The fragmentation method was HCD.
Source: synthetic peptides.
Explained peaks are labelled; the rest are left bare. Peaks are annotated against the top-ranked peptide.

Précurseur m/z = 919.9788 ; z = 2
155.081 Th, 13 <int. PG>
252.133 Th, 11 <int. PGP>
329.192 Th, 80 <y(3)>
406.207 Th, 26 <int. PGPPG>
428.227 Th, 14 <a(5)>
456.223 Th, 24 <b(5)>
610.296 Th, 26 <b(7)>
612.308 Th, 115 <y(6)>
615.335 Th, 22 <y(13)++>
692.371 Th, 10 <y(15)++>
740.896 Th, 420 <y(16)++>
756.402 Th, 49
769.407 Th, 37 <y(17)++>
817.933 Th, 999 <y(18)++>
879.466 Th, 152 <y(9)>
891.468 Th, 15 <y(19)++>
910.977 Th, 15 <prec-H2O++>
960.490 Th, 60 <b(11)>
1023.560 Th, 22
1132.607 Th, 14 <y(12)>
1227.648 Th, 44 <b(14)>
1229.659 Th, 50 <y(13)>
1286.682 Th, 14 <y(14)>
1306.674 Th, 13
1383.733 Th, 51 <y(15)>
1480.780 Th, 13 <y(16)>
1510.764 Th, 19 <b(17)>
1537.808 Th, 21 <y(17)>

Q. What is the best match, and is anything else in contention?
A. GFPGPPGPPGVPGLPGEPGR, 99%